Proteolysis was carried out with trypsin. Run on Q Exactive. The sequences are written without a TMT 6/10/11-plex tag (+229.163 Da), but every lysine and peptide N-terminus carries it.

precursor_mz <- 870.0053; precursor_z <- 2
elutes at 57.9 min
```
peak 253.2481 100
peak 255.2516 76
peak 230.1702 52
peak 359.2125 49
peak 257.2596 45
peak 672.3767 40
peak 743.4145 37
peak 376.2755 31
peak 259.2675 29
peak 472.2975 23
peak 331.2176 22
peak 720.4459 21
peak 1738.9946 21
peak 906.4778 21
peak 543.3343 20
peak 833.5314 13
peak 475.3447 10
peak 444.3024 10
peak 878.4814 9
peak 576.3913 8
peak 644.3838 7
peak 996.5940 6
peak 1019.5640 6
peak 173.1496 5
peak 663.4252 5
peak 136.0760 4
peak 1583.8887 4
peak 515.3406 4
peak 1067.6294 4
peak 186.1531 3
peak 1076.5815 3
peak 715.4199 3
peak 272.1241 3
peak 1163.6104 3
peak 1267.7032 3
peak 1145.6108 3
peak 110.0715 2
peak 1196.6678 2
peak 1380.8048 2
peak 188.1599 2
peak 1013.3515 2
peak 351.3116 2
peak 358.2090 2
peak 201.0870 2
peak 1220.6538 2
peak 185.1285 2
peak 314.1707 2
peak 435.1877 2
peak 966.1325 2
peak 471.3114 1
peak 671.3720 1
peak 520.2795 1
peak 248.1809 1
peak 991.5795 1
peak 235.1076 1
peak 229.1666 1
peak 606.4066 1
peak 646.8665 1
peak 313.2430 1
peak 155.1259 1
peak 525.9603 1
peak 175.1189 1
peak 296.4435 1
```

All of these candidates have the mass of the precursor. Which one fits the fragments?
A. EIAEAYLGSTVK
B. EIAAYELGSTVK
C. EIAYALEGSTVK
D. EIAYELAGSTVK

A: EIAEAYLGSTVK. Compare the matched b and y ions: 20 for A, 16 for B, 14 for C and 14 for D.

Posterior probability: 99%
Fragment assignments: 136.0760 is immonium Y, 185.1285 is internal-IA, 201.0870 is internal-AE, 230.1702 is tag ion, 235.1076 is internal-AY, 272.1241 is internal-AEA, 314.1707 is internal-IAE, 331.2176 is a(1), 359.2125 is b(1), 376.2755 is y(1), 435.1877 is internal-AEAY, 444.3024 is a(2), 472.2975 is b(2), 475.3447 is y(2), 515.3406 is a(3), 543.3343 is b(3), 576.3913 is y(3), 644.3838 is a(4), 663.4252 is y(4), 672.3767 is b(4), 715.4199 is a(5), 720.4459 is y(5), 743.4145 is b(5), 833.5314 is y(6), 878.4814 is a(6), 906.4778 is b(6), 996.5940 is y(7), 1019.5640 is b(7), 1067.6294 is y(8), 1076.5815 is b(8), 1145.6108 is b(9)-H2O, 1163.6104 is b(9), 1196.6678 is y(9), 1267.7032 is y(10), 1380.8048 is y(11), 1738.9946 is prec